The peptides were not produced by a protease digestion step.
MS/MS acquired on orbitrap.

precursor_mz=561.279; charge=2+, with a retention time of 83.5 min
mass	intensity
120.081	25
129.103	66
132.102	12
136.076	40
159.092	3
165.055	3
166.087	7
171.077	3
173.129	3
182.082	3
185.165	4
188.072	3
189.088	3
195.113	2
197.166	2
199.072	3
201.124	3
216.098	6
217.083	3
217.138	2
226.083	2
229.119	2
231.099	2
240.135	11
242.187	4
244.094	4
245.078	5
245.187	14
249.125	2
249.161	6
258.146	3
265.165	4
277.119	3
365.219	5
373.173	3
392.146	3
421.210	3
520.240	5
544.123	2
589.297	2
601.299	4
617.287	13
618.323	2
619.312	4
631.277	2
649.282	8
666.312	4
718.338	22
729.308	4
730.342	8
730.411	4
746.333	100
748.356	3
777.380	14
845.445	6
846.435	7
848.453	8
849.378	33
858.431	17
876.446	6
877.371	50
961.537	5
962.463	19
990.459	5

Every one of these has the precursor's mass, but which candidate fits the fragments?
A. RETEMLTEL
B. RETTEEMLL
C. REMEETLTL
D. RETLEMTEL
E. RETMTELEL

B, that is, RETTEEMLL. Series b and y, matched ions: 2 for A, 6 for B, 2 for C, 2 for D and 2 for E.

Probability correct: 0.99
Ions assigned: y1 = 132.10; y2 = 245.19; a5 = 589.30; b5 = 617.29; a6 = 718.34; b6-NH3 = 729.31; b6 = 746.33; a7 = 849.38; b7 = 877.37; a8 = 962.46; b8 = 990.46